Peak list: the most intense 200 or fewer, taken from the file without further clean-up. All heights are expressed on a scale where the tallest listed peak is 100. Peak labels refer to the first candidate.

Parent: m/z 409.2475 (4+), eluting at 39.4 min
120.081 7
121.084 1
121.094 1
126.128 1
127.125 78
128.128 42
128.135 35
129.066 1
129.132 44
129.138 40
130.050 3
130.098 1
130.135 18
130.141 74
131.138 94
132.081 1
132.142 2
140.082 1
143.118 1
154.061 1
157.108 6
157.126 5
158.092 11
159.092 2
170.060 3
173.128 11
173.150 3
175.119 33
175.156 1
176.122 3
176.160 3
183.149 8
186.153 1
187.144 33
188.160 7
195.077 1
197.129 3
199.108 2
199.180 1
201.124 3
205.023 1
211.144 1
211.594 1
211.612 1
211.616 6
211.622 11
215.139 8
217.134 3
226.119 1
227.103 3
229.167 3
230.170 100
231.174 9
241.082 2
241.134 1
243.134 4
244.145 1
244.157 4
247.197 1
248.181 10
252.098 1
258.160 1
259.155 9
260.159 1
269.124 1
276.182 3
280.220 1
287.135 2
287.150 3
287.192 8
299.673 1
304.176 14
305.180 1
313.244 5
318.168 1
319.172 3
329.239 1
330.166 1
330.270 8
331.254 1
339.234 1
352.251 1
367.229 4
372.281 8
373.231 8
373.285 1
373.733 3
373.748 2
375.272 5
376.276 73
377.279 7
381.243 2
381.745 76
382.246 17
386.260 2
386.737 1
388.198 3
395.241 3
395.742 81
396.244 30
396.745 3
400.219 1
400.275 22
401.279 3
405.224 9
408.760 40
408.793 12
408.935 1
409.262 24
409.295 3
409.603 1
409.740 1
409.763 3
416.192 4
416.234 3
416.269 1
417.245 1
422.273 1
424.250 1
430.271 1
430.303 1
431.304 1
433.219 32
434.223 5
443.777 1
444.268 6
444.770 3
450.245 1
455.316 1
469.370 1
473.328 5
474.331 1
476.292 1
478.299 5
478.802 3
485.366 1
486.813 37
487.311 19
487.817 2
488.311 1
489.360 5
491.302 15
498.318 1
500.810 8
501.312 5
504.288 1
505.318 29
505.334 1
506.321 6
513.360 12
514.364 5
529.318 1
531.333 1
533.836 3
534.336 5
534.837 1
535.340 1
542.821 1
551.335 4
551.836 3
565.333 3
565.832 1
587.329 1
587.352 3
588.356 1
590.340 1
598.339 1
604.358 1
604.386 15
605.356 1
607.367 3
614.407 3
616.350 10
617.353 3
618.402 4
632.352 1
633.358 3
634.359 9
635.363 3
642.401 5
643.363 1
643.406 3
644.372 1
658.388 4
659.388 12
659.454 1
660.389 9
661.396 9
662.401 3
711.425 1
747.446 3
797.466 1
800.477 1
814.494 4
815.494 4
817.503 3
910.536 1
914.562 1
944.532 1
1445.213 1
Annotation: 376.276 y1 +K[+229.1629], 505.318 y2 +E, 634.359 y3 +E, 747.446 y4 +L, 304.176 b2 +RF, 433.219 b3 +E, 395.742 b4^2 +K[+229.1629], 444.268 b5^2 +P, 500.810 b6^2 +L, 565.333 b7^2 +E, 487.311 y2-18, 244.157 y2-18^2, 616.350 y3-18, 287.150 b2-17, 416.192 b3-17, 386.737 b4-18^2, 276.182 a2, 405.224 a3, 120.081 imm. F, 230.170 intact tag, 126.128 tag reporter, 127.125 tag reporter, 128.128 tag reporter, 128.135 tag reporter, 129.132 tag reporter, 129.138 tag reporter, 130.135 tag reporter, 130.141 tag reporter, 131.138 tag reporter, 121.084 imm. F M+1, 132.142 tag reporter M+1, 231.174 intact tag M+1, 305.180 b2 M+1, 377.279 y1 M+1, 396.244 b4^2 M+1, 396.745 b4^2 M+2, 434.223 b3 M+1, 444.770 b5^2 M+1, 488.311 y2-18 M+1, 501.312 b6^2 M+1, 506.321 y2 M+1, 565.832 b7^2 M+1, 617.353 y3-18 M+1, 635.363 y3 M+1
What it could be:
* RFEK[+229.1629]PLEEK[+229.1629] (99%)
Mods: a TMT 6/10/11-plex tag on K4 and a TMT 6/10/11-plex tag on K9 | Chemical formula: C69[13C]8H126N16[15N]2O20 | Calculated mass: 1632.9605 Da | Error: +0.2 ppm | Explained intensity: 56% | Cleavages seen: 7 of 8 | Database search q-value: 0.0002

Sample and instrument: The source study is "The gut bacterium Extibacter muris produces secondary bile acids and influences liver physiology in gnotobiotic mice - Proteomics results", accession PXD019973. The sample under study is from Mus musculus. Sample details: material: liver. The proteins underwent trypsin digestion. The mass spectrometer used for acquisition was Q Exactive HF.